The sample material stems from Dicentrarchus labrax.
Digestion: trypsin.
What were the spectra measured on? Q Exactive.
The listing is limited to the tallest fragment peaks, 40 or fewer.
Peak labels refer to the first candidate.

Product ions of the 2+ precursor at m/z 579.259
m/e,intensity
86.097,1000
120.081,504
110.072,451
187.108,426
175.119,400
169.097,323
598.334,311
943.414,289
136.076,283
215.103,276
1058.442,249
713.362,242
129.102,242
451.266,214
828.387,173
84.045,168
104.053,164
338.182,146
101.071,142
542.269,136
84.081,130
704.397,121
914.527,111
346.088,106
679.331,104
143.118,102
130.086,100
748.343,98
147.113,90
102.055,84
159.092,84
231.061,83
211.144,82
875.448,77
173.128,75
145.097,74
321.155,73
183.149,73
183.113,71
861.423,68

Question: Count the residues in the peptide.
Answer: Length: 9 residues.

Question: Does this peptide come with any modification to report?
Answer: No, nothing to report.

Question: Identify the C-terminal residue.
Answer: It is arginine (R).

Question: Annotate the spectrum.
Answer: y1 175.119, y2 338.182, y3 451.266, y4 598.334, y5 713.362, y6 828.387, y7 943.414, y8 1058.442, b2 215.103, y2-17 321.155, a2 187.108, internal DD 231.061, internal DDD 346.088, immonium L/I 86.097, immonium F 120.081, immonium Y 136.076

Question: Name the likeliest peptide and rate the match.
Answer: {"VDDDDFLYR": "confident"}

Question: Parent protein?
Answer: Acyl-coenzyme A thioesterase 11 (acot11a, A0A8C4D5Q0), residues 454 to 462.

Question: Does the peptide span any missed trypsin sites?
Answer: There are none.

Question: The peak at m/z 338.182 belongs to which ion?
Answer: The ion y2 gives the peak at m/z 338.182; it corresponds to the last 2 residues (YR), charge 1+.